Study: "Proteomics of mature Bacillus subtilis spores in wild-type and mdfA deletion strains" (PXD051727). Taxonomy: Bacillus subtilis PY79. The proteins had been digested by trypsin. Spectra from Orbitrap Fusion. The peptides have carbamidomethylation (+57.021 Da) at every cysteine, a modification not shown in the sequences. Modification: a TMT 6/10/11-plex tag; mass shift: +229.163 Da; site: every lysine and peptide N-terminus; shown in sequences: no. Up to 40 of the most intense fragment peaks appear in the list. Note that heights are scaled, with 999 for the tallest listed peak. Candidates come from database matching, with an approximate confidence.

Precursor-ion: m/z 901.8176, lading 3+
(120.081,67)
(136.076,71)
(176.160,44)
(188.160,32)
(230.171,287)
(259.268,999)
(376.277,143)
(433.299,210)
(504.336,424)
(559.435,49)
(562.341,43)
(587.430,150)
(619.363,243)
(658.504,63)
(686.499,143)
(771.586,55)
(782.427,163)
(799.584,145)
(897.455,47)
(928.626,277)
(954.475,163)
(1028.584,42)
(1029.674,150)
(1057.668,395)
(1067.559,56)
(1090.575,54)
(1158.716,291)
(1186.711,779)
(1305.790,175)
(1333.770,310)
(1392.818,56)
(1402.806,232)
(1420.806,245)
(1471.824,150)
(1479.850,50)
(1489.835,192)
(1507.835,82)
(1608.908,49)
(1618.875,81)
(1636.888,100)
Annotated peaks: 376.277 = y1 +K, 433.299 = y2 +G, 504.336 = y3 +A, 619.363 = y4 +N[+0.9840], 782.427 = y5 +Y, 897.455 = y6 +D, 954.475 = y7 +G, 1067.559 = y8 +L, 587.430 = b1 +K, 686.499 = b2 +V, 799.584 = b3 +L, 928.626 = b4 +E, 1057.668 = b5 +E, 1186.711 = b6 +E, 1333.770 = b7 +F, 1420.806 = b8 +S, 1507.835 = b9 +S, 1636.888 = b10 +E, 1402.806 = b8-H2O, 1489.835 = b9-H2O, 1618.875 = b10-H2O, 559.435 = a1, 658.504 = a2, 771.586 = a3, 1029.674 = a5, 1158.716 = a6, 1305.790 = a7, 1392.818 = a8, 1479.850 = a9, 120.081 = Imm-F, 136.076 = Imm-Y, 230.171 = whole tag
Shortlist:
  KVLEEEFSSELGDYN[+0.9840]AGK - 99%
Molecular formula: C112[13C]12H194N23[15N]3O40
Theoretical neutral mass: 2702.4259 Da
Mass error: +1.9 ppm
Share of listed intensity explained: 81%
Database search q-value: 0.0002
Source protein: Uncharacterized protein YkzE (ykzE, O31659)
Position in protein: 20-37
Precursor neutral mass: 2702.431 Da